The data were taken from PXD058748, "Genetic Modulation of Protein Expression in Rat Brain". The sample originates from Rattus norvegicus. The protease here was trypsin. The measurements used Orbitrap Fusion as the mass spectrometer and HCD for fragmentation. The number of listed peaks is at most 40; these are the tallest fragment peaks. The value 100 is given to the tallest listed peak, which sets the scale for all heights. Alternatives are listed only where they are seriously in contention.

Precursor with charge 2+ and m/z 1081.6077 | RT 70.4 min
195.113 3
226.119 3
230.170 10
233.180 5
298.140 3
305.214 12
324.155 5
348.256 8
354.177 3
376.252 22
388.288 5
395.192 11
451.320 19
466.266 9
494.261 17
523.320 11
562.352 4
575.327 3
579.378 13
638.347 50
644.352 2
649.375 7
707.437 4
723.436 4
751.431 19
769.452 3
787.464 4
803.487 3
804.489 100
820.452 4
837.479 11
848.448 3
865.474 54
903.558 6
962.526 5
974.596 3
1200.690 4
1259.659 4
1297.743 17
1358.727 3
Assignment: [+304.2071]-AFDLNPPEAVPQQK[+304.2071]
Confidence in the match: 0.99
Modified residues: a TMTpro tag on the N-terminus and a TMTpro tag on K14
Calculated mass: 2161.2028 Da
Mass error: -0.9 ppm
Matched intensity: 91%
Backbone bonds with an ion: 12 of 13
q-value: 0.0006
Precursor neutral mass: 2161.201 Da
Order not fixed by the main ion series: P7-E8
Ion assignments: int. PP 195.113; int. PQ 226.119; int. PEA 298.140; tag ion 305.214; int. PPE 324.155; a1 348.256; int. PQQ 354.177; b1 376.252; int. PPEA 395.192; y1 451.320; int. PPEAV 494.261; b2 523.320; y2-NH3 562.352; y2 579.378; b3 638.347; y9(2+) 649.375; y3 707.437; a4 723.436; b4 751.431; y4-NH3 787.464; y4 804.489; y12(2+) 820.452; a5 837.479; b5-NH3 848.448; b5 865.474; y5 903.558; b6 962.526; y6 974.596; y8 1200.690; b9 1259.659; y9 1297.743; b10 1358.727